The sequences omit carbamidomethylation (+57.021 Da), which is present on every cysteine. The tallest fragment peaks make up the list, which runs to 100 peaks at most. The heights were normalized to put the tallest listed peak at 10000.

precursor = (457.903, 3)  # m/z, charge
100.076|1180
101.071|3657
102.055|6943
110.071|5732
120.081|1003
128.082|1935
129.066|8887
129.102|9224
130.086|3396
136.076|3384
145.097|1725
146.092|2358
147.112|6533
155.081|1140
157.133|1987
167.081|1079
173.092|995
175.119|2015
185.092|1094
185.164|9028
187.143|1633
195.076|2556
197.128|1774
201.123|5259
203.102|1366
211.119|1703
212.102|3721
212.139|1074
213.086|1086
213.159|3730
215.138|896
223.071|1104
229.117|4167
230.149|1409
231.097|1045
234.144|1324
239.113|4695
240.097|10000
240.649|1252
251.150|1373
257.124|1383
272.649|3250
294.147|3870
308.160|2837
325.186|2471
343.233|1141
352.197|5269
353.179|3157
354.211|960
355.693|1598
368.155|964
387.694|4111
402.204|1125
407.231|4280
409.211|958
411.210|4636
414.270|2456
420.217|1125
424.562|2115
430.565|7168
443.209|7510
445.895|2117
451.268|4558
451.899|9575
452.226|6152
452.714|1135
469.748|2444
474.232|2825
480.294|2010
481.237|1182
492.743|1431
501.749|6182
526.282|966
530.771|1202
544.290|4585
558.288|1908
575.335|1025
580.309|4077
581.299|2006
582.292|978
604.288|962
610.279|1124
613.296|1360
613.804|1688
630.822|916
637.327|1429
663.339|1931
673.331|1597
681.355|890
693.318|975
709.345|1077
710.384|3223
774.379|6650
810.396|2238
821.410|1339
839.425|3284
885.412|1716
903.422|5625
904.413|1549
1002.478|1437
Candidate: QQIVETEHLM(ox)K (99%)
Modifications: oxidation on M10
Molecular formula: C58H98N16O20S
Calculated mass: 1370.6864 Da
Bond coverage: 9 of 10
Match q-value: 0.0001
Protein: Clp R domain-containing protein (AXG93_2528s1600, A0A176WPN8)
Protein positions: 132-142
Observed mass: 1370.687 Da
Order taken from the database: none
Fragment annotation:
147.112	y1
294.147	y2
407.231	y3
544.290	y4
272.649	y4^2+
673.331	y5
774.379	y6
387.694	y6^2+
903.422	y7
501.749	y8^2+
558.288	y9^2+
257.124	b2
613.296	b10^2+
129.102	y1-18
130.086	y1-17
230.149	y2-64
343.233	y3-64
480.294	y4-64
526.282	y4-18
240.649	y4-64^2+
710.384	y6-64
355.693	y6-64^2+
839.425	y7-64
885.412	y7-18
443.209	y7-18^2+
469.748	y8-64^2+
492.743	y8-18^2+
613.804	y10-17^2+
239.113	b2-18
240.097	b2-17
352.197	b3-18
353.179	b3-17
451.268	b4-18
580.309	b5-18
681.355	b6-18
810.396	b7-18
474.232	b8-18^2+
530.771	b9-18^2+
604.288	b10-18^2+
101.071	a1
451.899	p-18^3+
452.226	p-17^3+
185.164	internal-IV-28
201.123	internal-VE-28
203.102	internal-ET-28
213.086	internal-ET-18
213.159	internal-IV
229.117	internal-VE
231.097	internal-ET
251.150	internal-HL
368.155	internal-TEH
481.237	internal-TEHL
102.055	immonium E
110.071	immonium H

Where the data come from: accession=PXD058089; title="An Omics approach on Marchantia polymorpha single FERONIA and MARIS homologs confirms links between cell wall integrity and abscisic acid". Sample from Marchantia polymorpha. The enzyme used for digestion was trypsin. The mass spectrometer used was Q Exactive Plus, with HCD as the fragmentation method.